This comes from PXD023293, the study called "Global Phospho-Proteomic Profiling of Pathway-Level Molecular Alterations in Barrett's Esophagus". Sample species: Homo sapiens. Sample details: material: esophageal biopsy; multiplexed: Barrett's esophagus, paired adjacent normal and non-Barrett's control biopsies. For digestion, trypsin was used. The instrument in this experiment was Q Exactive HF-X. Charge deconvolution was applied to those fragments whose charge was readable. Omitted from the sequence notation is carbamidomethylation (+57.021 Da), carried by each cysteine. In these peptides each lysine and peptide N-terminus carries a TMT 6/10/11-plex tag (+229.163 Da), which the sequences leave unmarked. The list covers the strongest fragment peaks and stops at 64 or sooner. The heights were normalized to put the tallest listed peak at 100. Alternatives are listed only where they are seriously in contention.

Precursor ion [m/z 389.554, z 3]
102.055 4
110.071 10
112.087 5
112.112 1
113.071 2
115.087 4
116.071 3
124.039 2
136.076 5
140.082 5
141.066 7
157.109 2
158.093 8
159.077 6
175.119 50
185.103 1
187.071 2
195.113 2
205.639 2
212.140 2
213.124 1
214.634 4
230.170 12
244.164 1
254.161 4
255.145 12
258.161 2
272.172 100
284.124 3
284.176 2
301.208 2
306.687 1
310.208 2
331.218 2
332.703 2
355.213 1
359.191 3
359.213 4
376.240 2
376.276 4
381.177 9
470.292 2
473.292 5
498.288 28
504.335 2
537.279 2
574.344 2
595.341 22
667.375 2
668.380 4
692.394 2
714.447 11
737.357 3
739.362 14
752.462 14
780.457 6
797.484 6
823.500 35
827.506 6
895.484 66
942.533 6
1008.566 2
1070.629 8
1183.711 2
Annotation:
y1 +R: 175.119
y2 +P: 272.172
b1 +E: 359.213
b2 2+ +R: 258.161
b3 2+ +P: 306.687
b4 2+ +P: 355.213
b5 +A: 780.457
b6 +D: 895.484
y1-H2O: 157.109
y1-NH3: 158.093
y2-H2O: 254.161
y2-NH3: 255.145
y5-H2O: 537.279
b2-NH3: 498.288
b3-NH3: 595.341
b4-NH3: 692.394
a1: 331.218
a5: 752.462
internal AD-CO: 159.077
internal AD: 187.071
internal PP: 195.113
internal PAD: 284.124
internal PPAD: 381.177
imm E: 102.055
imm R-NH3: 112.087
cleaved tag: 230.170
Rank 1: ERPPADPR (near certain, 99%)
Mods: only the fixed ones
Intensity explained: 67%
Bond coverage: 7 of 7